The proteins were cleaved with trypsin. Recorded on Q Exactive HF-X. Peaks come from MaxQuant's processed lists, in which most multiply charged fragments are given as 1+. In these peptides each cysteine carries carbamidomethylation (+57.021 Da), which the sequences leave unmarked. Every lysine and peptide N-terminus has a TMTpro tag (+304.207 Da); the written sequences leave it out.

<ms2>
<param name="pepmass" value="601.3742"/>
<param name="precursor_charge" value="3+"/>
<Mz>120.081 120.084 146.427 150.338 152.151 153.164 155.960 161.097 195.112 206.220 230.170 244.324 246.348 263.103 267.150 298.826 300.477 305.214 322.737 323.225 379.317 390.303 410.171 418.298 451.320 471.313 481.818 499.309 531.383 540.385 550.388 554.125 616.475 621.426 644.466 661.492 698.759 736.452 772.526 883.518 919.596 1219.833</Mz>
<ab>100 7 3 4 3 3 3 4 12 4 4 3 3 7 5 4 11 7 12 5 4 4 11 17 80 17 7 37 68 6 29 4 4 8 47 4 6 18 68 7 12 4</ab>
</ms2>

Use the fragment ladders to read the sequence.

The precursor is at m/z 601.3742, its charge is 3+, and its neutral mass is 1801.101 Da.

The y ions, taken from the C-terminus, build up from water plus a proton (19.018):
y1 451.320: +432.302 = K(+304.21)
y2 550.388: +99.068 = V
y3 621.426: +71.038 = A
y4 736.452: +115.026 = D
y5 883.518: +147.066 = F
MH+ minus the last y ion: 918.59 = a stretch of undetermined residues

b ions in order from the N-terminus, measured from a proton (1.007):
b1 418.298: +417.291 = L/I with the terminal +304.21
b2 531.383: +113.085 = L/I
b3 644.466: +113.083 = L/I
b4 772.526: +128.060 = Q
b5 919.596: +147.070 = F

The matching sequence is LLIQFFDAVK, which has a calculated mass of 1801.100 Da. The masses do not tell L from I, so that choice is not read from the ladders.

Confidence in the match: confident
Annotation:
120.081  imm(F)
263.103  FD internal
305.214  whole tag
390.303  a1
410.171  FFD internal
418.298  b1
451.320  y1
531.383  b2
550.388  y2
616.475  a3
621.426  y3
644.466  b3
736.452  y4
772.526  b4
883.518  y5
919.596  b5